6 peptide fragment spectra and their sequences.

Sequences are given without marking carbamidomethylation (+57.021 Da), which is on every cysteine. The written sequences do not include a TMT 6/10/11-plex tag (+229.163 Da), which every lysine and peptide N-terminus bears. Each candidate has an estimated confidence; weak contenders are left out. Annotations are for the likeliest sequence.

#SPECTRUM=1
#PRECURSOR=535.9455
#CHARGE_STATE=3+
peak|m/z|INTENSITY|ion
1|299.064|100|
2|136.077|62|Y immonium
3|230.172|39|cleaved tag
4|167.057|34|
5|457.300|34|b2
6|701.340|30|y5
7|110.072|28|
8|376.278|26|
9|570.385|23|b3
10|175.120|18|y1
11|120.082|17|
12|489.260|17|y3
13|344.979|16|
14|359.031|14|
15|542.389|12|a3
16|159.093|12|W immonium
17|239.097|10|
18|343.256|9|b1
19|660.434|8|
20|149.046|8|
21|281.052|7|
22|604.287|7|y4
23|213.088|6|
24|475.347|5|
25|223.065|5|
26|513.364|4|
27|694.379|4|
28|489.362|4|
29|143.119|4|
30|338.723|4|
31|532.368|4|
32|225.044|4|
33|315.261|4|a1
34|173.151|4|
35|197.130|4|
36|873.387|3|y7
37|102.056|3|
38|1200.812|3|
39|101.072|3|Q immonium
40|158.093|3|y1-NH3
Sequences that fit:
1) LNLYGDPDWQR, confident, 99%
Theoretical neutral mass: 1604.8150 Da
Precursor error: -0.2 ppm
Protein's organism: Cupriavidus necator
Order not fixed by the main ion series: G5-D6, W9-Q10

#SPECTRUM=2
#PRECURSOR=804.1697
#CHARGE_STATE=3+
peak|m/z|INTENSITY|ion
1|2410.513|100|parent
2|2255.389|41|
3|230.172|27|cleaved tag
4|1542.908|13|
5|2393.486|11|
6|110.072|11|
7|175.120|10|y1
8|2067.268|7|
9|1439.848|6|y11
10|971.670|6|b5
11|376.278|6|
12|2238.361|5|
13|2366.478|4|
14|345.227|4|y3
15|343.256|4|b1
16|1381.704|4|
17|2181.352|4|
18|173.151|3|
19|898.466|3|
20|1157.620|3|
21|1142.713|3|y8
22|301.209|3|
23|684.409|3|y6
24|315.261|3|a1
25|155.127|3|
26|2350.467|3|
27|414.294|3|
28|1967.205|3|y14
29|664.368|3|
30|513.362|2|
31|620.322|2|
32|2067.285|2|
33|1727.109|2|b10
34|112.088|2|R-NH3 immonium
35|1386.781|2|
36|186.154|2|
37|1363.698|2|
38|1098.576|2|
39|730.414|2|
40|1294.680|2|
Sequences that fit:
1) LTGIKPAETKPLEAVR, probable, 90%
Theoretical neutral mass: 2409.4928 Da
Precursor error: -2.3 ppm
Protein's organism: Cupriavidus necator
Order not fixed by the main ion series: G3-K5, P6-E8, T9-K10, P11-E13, A14-V15

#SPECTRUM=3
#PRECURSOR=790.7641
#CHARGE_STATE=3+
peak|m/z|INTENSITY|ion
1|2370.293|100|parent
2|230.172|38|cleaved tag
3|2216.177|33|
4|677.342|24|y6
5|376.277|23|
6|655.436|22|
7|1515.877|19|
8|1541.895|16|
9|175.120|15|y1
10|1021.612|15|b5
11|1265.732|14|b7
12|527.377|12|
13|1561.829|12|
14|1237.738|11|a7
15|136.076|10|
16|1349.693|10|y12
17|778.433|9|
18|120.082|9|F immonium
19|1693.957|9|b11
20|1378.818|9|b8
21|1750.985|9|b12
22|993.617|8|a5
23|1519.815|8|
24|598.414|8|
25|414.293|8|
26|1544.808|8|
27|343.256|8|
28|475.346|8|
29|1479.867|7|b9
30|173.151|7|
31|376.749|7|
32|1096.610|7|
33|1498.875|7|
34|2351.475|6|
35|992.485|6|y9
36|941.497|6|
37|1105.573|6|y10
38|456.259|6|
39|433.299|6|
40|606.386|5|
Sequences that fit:
1) FTGKEPFITVDGLNMSR, probable, 90%
Theoretical neutral mass: 2369.2819 Da
Precursor error: -4.8 ppm
Protein's organism: Cupriavidus necator
Order not fixed by the main ion series: F1-E5, P6-F7, V10-D11, L13-S16
Another precursor seems to contribute: IAIAGPM(ox)SGSVAQYGDMVK, 3+, precursor 790.43. Ions: y1 376.277, b2 414.293, y2 475.346, b3 527.377, b4 598.414, y3 606.386, b5 655.436, y5 778.433, y6 941.497

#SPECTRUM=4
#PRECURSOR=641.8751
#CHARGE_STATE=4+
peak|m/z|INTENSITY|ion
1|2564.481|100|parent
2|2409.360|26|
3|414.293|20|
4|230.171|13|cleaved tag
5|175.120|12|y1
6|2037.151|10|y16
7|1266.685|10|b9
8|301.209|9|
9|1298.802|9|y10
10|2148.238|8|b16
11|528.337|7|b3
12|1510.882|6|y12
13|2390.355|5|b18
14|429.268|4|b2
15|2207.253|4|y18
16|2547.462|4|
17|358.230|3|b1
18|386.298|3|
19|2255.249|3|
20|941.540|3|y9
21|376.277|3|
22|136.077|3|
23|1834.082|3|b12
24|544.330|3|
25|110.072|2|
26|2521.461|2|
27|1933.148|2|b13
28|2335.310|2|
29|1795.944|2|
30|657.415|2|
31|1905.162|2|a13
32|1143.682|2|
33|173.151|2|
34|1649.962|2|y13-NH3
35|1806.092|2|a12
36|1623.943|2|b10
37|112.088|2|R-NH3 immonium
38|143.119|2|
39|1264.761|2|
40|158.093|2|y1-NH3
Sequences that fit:
1) QAVPCLRPDKPLVGTGIER, confident, 99%
Theoretical neutral mass: 2563.4674 Da
Precursor error: +1.5 ppm
Protein's organism: Cupriavidus necator
Order not fixed by the main ion series: P4-R7, P8-D9, P11-L12, G14-G16, I17-E18

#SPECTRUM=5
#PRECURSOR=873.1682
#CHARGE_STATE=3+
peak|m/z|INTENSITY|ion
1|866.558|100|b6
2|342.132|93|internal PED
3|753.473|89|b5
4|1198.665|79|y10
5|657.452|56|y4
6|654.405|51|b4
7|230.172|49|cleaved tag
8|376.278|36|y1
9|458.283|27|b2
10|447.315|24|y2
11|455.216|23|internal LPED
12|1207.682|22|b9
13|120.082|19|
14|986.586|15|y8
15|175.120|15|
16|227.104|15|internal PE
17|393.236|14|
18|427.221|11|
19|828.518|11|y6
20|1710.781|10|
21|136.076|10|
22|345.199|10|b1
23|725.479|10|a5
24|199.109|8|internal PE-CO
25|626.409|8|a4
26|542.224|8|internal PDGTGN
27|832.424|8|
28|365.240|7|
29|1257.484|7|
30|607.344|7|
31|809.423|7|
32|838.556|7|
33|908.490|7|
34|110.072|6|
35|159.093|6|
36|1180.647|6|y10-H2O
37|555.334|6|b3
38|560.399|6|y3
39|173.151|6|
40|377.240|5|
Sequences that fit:
1) DLPVVLPEDLVPDGTGNPLAK, confident, 99%
Theoretical neutral mass: 2616.4780 Da
Precursor error: +1.8 ppm
Protein's organism: Cupriavidus necator
Order not fixed by the main ion series: P7-D9, L10-V11, P12-D13, G14-T15, G16-N17

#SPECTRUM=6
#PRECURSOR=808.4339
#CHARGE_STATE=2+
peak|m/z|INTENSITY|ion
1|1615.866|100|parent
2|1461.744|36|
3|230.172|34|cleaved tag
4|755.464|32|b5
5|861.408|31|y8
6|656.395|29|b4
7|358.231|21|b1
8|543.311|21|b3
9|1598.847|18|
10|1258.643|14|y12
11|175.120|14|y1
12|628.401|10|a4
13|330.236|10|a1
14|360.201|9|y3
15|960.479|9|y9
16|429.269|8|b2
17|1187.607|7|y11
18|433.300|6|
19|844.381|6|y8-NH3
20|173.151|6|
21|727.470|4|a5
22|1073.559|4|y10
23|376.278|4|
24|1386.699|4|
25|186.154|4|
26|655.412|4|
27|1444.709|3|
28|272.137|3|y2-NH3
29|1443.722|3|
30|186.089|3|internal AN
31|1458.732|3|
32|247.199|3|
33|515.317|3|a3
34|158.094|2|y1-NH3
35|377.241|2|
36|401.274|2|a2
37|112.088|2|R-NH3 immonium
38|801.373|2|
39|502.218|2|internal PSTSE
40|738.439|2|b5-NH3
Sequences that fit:
1) QANLVPSTSEANR, confident, 99%
Theoretical neutral mass: 1614.8528 Da
Precursor error: +0.3 ppm
Protein's organism: Cupriavidus necator
Order not fixed by the main ion series: P6-E10, A11-N12

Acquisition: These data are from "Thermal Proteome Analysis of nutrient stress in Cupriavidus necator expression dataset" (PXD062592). The sample material stems from Cupriavidus necator H16. The study examines how Cupriavidus necator H16 responds to nitrogen limitation, which induces PHA bioplastic production. Cells were grown 48 h in minimal gluconate medium with full or limited ammonium. They were compared by expression proteomics and by TMT-labelled thermal proteome profiling of intact cells across a heat gradient. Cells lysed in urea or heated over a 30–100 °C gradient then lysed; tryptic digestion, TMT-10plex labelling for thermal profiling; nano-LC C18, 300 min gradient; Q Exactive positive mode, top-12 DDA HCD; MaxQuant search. Proteins were proteolysed with trypsin. Analysis was carried out on Q Exactive. Fragments with a clear isotope pattern were recalculated as singly charged ions.